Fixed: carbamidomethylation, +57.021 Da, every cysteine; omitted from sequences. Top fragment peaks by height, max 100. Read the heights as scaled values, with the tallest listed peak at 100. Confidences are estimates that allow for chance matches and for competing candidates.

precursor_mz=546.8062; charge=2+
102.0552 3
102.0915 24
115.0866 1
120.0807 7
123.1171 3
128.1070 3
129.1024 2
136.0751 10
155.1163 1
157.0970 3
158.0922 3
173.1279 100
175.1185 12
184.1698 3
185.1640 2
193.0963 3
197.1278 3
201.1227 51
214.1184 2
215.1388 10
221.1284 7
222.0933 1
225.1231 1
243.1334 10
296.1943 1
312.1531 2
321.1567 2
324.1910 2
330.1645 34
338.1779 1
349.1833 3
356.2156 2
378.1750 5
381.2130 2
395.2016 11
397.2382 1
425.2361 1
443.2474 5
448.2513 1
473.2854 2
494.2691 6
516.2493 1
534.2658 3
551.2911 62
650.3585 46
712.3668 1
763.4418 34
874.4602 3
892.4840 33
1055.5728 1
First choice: SLELVGVGYR [very high]
Elemental formula: C49H81N13O15
Error: +0.3 ppm
Matched intensity: 86%
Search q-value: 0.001
Observed mass: 1091.598 Da
Order not fixed by the main ion series: S1-L2
Annotated peaks: 102.0552 [immonium E], 129.1024 [VG-CO internal], 136.0751 [immonium Y], 157.0970 [VG internal], 158.0922 [y1-NH3], 173.1279 [a2], 175.1185 [y1], 201.1227 [b2], 214.1184 [GVG internal], 215.1388 [LE-CO internal], 225.1231 [LE-H2O internal], 243.1334 [LE internal], 312.1531 [b3-H2O], 321.1567 [y2-NH3], 330.1645 [b3], 338.1779 [y2], 356.2156 [LEL internal], 378.1750 [y3-NH3], 395.2016 [y3], 425.2361 [b4-H2O], 443.2474 [b4], 494.2691 [y4], 534.2658 [y5-NH3], 551.2911 [y5], 650.3585 [y6], 763.4418 [y7], 892.4840 [y8]

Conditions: Proteins were subjected to digestion with trypsin. The spectra were recorded on Q Exactive. The peak lists were processed by MaxQuant, which moves fragments of known charge to their 1+ m/z.